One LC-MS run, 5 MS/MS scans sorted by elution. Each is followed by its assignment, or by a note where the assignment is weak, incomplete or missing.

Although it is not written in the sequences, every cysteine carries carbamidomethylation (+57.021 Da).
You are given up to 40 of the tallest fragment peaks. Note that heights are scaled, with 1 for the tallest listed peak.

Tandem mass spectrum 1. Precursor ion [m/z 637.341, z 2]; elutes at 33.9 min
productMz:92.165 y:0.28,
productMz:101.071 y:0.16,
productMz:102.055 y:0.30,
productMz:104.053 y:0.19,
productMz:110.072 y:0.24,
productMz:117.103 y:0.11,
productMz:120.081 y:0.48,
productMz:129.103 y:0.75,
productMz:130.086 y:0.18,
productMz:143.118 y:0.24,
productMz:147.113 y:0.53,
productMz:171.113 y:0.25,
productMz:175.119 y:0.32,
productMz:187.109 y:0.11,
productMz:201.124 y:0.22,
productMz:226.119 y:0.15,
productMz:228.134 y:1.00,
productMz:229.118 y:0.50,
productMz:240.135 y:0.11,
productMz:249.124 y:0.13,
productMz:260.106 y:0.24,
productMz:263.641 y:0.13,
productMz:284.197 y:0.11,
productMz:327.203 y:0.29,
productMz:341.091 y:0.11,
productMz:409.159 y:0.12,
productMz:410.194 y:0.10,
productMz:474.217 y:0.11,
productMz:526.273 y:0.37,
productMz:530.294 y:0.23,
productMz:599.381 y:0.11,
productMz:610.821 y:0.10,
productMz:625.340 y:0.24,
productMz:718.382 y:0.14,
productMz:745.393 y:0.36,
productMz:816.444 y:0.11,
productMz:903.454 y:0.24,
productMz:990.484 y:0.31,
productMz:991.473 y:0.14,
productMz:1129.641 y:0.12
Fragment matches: {"y1 +K": 147.113, "y5": 530.294, "y9": 903.454, "y10 +S": 990.484, "b2 +GL": 171.113, "b3 +L": 284.197, "y1-H2O": 129.103, "y1-NH3": 130.086, "y2-NH3": 201.124, "a2": 143.118, "immonium Q": 101.071}
Leading candidate: GLLSGQTSPTNAK
Assignment confidence: probable, 95%
Next best: none found
Source protein: BLOC-1-related complex subunit 5 (Borcs5, Q9D920)

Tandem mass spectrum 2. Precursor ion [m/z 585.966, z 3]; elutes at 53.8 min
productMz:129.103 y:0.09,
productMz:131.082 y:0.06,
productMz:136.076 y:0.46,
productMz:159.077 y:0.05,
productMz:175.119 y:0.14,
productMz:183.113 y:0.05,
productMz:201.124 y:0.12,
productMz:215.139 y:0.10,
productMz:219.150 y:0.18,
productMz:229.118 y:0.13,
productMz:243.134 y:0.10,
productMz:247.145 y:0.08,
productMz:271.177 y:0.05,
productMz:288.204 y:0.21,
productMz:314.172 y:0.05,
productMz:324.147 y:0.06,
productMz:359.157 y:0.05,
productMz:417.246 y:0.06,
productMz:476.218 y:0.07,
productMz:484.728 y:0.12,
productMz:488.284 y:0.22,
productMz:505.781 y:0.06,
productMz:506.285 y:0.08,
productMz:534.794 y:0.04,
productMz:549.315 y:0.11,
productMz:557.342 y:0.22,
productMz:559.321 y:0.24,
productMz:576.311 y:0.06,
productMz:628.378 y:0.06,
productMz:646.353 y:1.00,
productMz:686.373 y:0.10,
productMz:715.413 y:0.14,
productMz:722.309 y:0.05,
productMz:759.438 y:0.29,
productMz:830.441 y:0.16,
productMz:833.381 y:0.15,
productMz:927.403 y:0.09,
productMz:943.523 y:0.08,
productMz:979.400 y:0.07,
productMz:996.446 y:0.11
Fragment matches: no ion series assigned
Leading candidate: none found

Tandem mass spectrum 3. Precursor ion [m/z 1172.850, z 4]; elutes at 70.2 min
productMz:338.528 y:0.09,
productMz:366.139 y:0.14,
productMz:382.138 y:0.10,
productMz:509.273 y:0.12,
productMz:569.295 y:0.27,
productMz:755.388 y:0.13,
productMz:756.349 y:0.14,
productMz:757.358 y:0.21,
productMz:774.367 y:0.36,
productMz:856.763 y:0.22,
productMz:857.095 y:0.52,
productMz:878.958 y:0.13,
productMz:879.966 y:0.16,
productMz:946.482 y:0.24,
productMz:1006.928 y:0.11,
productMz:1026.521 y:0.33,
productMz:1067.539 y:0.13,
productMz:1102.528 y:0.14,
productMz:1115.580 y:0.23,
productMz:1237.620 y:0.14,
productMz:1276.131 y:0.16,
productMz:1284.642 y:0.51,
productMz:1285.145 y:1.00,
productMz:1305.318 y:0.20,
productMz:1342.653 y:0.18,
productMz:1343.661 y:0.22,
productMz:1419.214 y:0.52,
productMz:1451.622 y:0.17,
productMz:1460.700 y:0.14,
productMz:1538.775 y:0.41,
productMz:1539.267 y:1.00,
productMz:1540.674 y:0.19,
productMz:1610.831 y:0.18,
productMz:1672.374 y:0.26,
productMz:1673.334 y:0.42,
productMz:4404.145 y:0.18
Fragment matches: no ion series assigned
Leading candidate: unassigned

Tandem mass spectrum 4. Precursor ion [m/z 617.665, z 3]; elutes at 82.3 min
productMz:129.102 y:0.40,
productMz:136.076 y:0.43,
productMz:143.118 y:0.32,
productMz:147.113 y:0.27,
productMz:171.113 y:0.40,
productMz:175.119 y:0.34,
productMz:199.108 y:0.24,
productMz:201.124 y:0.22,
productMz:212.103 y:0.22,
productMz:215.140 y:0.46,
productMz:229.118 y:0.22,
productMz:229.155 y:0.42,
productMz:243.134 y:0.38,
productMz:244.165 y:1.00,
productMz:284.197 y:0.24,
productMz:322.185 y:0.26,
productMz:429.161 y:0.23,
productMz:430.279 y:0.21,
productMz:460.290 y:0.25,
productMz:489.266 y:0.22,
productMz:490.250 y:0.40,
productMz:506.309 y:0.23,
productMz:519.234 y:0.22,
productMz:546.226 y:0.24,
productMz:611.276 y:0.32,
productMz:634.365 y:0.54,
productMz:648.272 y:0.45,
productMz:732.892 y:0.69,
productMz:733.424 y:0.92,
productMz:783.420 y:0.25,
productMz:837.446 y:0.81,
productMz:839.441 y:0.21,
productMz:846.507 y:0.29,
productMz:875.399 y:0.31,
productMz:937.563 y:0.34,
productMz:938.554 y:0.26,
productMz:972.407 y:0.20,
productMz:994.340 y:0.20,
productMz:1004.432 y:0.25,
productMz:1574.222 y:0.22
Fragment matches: no ion series assigned
Leading candidate: unknown

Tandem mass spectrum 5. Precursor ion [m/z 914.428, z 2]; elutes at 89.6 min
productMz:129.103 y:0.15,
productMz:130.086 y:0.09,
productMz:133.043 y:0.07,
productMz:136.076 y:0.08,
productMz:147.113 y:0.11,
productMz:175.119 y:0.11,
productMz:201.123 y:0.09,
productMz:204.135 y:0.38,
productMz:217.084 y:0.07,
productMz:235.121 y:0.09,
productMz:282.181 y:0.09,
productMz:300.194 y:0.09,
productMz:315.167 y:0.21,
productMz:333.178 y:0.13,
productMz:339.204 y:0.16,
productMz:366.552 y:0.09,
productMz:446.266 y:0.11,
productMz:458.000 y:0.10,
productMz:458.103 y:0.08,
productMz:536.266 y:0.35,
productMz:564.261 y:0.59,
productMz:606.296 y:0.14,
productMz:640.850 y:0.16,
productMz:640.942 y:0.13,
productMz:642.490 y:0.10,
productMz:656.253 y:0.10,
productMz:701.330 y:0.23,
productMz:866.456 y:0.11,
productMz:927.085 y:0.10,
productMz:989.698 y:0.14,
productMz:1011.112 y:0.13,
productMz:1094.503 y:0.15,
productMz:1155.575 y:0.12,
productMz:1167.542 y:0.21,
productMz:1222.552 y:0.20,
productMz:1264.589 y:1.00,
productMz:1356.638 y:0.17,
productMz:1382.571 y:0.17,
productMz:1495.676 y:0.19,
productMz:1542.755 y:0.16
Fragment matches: no ion series assigned
Leading candidate: unknown

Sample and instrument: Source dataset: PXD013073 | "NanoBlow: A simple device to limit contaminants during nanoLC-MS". Material from Mus musculus was analysed. Whole mouse brain lysed in SDC, reduced/alkylated, trypsin digested, HLB-SPE cleanup; Easy-nLC 1000 with 7 cm C18-AQ column, 12 or 120 min gradients, Q Exactive positive mode, top-15 DDA HCD. Digested with trypsin. Peptides were fragmented with HCD and the spectra were recorded on Q Exactive.